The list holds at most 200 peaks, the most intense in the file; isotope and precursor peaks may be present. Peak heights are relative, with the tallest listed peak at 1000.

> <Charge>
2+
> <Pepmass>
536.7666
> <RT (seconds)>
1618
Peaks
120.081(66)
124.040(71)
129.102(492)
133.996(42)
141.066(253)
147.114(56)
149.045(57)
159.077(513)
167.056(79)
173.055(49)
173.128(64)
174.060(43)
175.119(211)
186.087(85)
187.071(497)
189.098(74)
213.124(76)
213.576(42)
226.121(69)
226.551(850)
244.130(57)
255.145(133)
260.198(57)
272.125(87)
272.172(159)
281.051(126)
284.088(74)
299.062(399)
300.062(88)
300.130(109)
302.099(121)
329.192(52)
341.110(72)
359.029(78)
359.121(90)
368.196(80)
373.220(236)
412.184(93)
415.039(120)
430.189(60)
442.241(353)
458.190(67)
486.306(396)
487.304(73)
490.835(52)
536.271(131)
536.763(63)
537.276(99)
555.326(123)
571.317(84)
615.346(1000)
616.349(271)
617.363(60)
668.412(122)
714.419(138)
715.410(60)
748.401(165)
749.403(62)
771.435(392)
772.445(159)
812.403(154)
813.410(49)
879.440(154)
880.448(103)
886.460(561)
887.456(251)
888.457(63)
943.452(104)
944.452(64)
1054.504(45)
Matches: {"GEDGVEITPR": 0.99}
Mods: none; Formula: C44H73N13O18; Calculated mass: 1071.5197 Da; Explained intensity: 49%; Cleavages seen: 8 of 9; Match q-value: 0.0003; Order not shown by the fragments: G1-E2
Assigned peaks:
159.077,a2
173.055,DG internal
175.119,y1
187.071,b2
255.145,y2-NH3
272.125,DGV internal
272.172,y2
284.088,b3-H2O
302.099,b3
341.110,b4-H2O
359.121,b4
373.220,y3
458.190,b5
486.306,y4
615.346,y5
616.349,y5 13C
714.419,y6
771.435,y7
772.445,y7 13C
886.460,y8
887.456,y8 13C
888.457,y8 13C2

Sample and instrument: This sample is of Fomitopsis pinicola origin. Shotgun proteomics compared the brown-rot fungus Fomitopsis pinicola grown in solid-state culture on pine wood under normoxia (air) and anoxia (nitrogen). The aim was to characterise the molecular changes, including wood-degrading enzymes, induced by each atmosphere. Protein cleavage by trypsin. Which instrument? Orbitrap Exploris 480.